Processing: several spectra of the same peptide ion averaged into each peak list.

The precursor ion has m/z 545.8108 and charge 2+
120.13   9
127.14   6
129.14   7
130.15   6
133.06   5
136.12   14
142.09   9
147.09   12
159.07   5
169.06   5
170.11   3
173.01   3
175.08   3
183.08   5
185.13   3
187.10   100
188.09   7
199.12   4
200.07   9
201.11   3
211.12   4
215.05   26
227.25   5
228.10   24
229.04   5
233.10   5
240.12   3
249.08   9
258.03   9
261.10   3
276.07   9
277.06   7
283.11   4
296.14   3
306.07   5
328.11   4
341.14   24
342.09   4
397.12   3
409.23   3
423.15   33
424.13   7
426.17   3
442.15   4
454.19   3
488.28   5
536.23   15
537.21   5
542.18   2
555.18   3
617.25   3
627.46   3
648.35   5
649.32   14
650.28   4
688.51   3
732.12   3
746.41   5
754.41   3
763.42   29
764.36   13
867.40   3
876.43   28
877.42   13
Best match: DVINLIFEK
Assignment confidence: 99%
PTMs: none | Monoisotopic mass: 1089.6070 Da | Order taken from the database: none
Peak annotations:
120.13   9 "Imm-F"
127.14   6 "unassigned"
129.14   7 "unassigned"
130.15   6 "unassigned"
133.06   5 "unassigned"
136.12   14 "unassigned"
142.09   9 "unassigned"
147.09   12 "y1+"
159.07   5 "unassigned"
169.06   5 "unassigned"
170.11   3 "unassigned"
173.01   3 "unassigned"
175.08   3 "unassigned"
183.08   5 "unassigned"
185.13   3 "unassigned"
187.10   100 "a2+"
188.09   7 "unassigned"
199.12   4 "unassigned"
200.07   9 "unassigned"
201.11   3 "unassigned"
211.12   4 "unassigned"
215.05   26 "b2+"
227.25   5 "unassigned"
228.10   24 "unassigned"
229.04   5 "unassigned"
233.10   5 "unassigned"
240.12   3 "unassigned"
249.08   9 "unassigned"
258.03   9 "y2-H2O+"
261.10   3 "unassigned"
276.07   9 "y2+"
277.06   7 "unassigned"
283.11   4 "unassigned"
296.14   3 "unassigned"
306.07   5 "unassigned"
328.11   4 "b3+"
341.14   24 "unassigned"
342.09   4 "unassigned"
397.12   3 "unassigned"
409.23   3 "unassigned"
423.15   33 "y3+"
424.13   7 "unassigned"
426.17   3 "unassigned"
442.15   4 "b4+"
454.19   3 "unassigned"
488.28   5 "y8++"
536.23   15 "y4+"
537.21   5 "unassigned"
542.18   2 "unassigned"
555.18   3 "b5+"
617.25   3 "unassigned"
627.46   3 "unassigned"
648.35   5 "unassigned"
649.32   14 "y5+"
650.28   4 "unassigned"
688.51   3 "unassigned"
732.12   3 "unassigned"
746.41   5 "y6-NH3+"
754.41   3 "unassigned"
763.42   29 "y6+"
764.36   13 "y6+ isotope"
867.40   3 "unassigned"
876.43   28 "y7+"
877.42   13 "y7+ isotope"

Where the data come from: The sample was sourced from Zea mays. These are HCD spectra. The fragment scans are low resolution (about ±0.5 m/z).